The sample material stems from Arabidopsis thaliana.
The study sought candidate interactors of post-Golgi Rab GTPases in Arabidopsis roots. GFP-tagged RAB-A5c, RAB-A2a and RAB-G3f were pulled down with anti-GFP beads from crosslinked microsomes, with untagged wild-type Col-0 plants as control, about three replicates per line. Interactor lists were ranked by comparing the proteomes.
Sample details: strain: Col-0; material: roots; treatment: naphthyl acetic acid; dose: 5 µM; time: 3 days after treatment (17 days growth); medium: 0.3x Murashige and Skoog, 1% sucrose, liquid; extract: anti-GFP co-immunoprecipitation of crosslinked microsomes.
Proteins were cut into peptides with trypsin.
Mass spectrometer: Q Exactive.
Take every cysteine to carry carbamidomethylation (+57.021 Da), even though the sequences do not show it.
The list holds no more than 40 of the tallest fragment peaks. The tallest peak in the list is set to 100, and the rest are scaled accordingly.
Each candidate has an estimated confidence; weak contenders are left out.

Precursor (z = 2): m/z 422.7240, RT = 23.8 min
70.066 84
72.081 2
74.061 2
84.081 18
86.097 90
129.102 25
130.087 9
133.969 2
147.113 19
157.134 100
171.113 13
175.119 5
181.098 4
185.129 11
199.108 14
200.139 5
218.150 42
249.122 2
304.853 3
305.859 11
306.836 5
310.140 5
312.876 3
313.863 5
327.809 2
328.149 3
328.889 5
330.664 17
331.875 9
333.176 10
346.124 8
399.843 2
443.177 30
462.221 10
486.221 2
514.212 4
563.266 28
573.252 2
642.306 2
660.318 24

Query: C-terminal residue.
Lysine, i.e. K.

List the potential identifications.
AIPTEDAK (near certain)

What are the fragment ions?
{"P immonium": 70.066, "T immonium": 74.061, "K-NH3 immonium": 84.081, "L/I immonium": 86.097, "y1-H2O": 129.102, "y1-NH3": 130.087, "y1": 147.113, "a2": 157.134, "int PT-CO": 171.113, "int PT-H2O": 181.098, "b2": 185.129, "int PT": 199.108, "y2-H2O": 200.139, "y2": 218.150, "int PTE-H2O": 310.140, "int PTE": 328.149, "y6^2": 330.664, "y3": 333.176, "int TED": 346.124, "int PTED": 443.177, "y4": 462.221, "int PTEDA": 514.212, "y5": 563.266, "y6-H2O": 642.306, "y6": 660.318}

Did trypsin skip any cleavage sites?
None were missed.

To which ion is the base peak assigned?
The peak at m/z 157.134 is assigned to a2, which represents the first 2 residues (AI), charge 1+, minus CO.

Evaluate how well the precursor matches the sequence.
Calculation gives m/z 422.7242, hence an error of -0.4 ppm.

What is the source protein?
Ras-related protein RABA4a (RABA4A, Q9FJN8), residues 139 to 146; number of other genes with the same peptide: 1.